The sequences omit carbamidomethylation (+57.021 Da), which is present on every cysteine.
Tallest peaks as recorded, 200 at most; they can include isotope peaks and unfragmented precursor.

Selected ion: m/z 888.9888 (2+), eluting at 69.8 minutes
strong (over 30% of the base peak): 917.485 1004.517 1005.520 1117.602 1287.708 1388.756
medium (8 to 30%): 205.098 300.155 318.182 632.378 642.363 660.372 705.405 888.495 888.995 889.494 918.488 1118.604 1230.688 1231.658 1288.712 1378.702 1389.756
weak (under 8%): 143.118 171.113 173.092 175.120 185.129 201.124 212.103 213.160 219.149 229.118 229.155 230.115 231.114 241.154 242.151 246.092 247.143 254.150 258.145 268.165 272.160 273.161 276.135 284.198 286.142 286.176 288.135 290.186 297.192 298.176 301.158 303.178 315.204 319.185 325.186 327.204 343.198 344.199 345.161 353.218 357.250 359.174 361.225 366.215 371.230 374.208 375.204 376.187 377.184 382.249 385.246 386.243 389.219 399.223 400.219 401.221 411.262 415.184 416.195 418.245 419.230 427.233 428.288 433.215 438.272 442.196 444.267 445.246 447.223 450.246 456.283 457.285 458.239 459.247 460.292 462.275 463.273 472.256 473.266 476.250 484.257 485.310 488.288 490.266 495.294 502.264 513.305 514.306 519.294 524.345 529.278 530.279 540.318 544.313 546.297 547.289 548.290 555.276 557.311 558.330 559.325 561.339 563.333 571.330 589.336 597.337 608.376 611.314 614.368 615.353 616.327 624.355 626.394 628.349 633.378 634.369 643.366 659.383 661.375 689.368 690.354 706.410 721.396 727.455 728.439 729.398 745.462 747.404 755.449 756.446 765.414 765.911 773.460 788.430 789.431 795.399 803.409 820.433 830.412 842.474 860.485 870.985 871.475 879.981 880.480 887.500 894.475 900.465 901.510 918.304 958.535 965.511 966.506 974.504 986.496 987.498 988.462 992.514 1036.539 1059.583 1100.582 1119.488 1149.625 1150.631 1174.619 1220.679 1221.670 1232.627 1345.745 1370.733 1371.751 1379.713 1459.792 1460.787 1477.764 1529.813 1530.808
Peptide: FGLATGLISPDAALFQR, 0.99
Modifications: none
Elemental formula: C82H129N21O23
Theoretical neutral mass: 1775.9570 Da
Intensity explained: 73%
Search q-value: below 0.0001
From protein: N-succinylglutamate 5-semialdehyde dehydrogenase (astD, Q7N2G9)
Organism: Photorhabdus laumondii
Stretches of unproven order: F1-G2
Marked peaks:
143.118	internal GL-28
171.113	internal GL
173.092	internal AT
175.120	y1
185.129	internal LA
201.124	internal IS
205.098	b2
212.103	internal ATG-18
230.115	internal ATG
231.114	internal ATG isotope
242.151	internal GLA
254.150	internal TGL-18
268.165	internal LAT-18
272.160	internal TGL
276.135	internal FQ
284.198	internal GLI
286.176	internal LAT
290.186	a3
298.176	internal ISP
303.178	y2
318.182	b3
319.185	b3 isotope
343.198	internal GLAT
344.199	internal GLAT isotope
361.225	a4
371.230	internal GLIS
385.246	internal TGLI
389.219	b4
411.262	internal LISP
450.246	y3
462.275	a5
463.273	a5 isotope
472.256	b5-18
473.266	b5-18 isotope
490.266	b5
519.294	a6
529.278	b6-18
530.279	b6-18 isotope
547.289	b6
548.290	b6 isotope
563.333	y4
632.378	a7
633.378	a7 isotope
634.369	y5
642.363	b7-18
643.366	b7-18 isotope
660.372	b7
661.375	b7 isotope
705.405	y6
706.410	y6 isotope
721.396	y14-18^2+
745.462	a8
755.449	b8-18
756.446	b8-18 isotope
773.460	b8
803.409	y7-17
820.433	y7
842.474	b9-18
860.485	b9
879.981	parent-18^2+
880.480	parent-18^2+ isotope
888.995	parent^2+
889.494	parent^2+ isotope
900.465	y8-17
917.485	y8
918.488	y8 isotope
987.498	y9-17
1004.517	y9
1005.520	y9 isotope
1100.582	y10-17
1117.602	y10
1118.604	y10 isotope
1230.688	y11
1287.708	y12
1288.712	y12 isotope
1370.733	y13-18
1371.751	y13-18 isotope
1388.756	y13
1389.756	y13 isotope
1459.792	y14
1460.787	y14 isotope
Likely co-fragmented peptide: IVNMVALAAVEAQTHPL [z=2] - b2 213.160, y2 229.155, b3 327.204, y3 366.215, b4 458.239, b5 557.311, b6 628.349, y7 795.399, y8 894.475, y9 965.511, y10 1036.539, y11 1149.625, y12 1220.679

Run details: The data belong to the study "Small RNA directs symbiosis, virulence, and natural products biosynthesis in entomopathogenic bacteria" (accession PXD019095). The specimen is from Photorhabdus laumondii. Proteolysis was carried out with trypsin. The experiment used Q Exactive as its mass spectrometer.